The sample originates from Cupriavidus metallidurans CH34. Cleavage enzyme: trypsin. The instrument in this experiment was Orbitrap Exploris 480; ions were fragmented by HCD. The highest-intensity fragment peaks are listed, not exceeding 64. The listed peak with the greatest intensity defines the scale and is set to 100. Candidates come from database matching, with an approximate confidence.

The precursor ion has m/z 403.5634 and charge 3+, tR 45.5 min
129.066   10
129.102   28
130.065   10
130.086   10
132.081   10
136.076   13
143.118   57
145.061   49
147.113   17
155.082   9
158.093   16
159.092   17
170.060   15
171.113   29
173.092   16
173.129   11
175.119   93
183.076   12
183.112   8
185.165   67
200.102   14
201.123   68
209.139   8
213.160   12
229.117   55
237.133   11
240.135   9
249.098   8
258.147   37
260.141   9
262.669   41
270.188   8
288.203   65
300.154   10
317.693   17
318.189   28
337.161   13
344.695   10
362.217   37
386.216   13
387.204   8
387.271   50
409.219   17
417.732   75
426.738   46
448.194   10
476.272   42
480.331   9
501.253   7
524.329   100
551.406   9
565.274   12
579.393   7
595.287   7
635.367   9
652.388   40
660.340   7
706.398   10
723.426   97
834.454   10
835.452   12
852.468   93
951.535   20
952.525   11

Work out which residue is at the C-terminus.
Arginine [R].

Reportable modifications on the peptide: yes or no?
No, none.

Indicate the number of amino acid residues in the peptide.
Peptide length = 11 residues.

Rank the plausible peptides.
SGLVEAQHVLR
Est. probability: 0.99

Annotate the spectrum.
143.12 → int GL-CO
145.06 → b2
158.09 → y1-NH3
171.11 → int GL
175.12 → y1
185.17 → int LV-CO
200.10 → int AQ
201.12 → int VE-CO
209.14 → int HV-CO
213.16 → int LV
229.12 → int VE
237.13 → int HV
240.14 → b3-H2O
258.15 → b3
262.67 → y4++
288.20 → y2
300.15 → int VEA
337.16 → int AQH
362.22 → y6++
387.27 → y3
417.73 → y7-H2O++
426.74 → y7++
476.27 → y8++
524.33 → y4
635.37 → y5-NH3
652.39 → y5
706.40 → y6-NH3
723.43 → y6
834.45 → y7-H2O
852.47 → y7
951.54 → y8

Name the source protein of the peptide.
PhoH-like protein (phoL, Q1LR88), residues 283 to 293.

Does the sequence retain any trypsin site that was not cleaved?
Missed sites: 0.

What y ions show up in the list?
y1, y2, y3, y4, y5, y6, y7 and y8.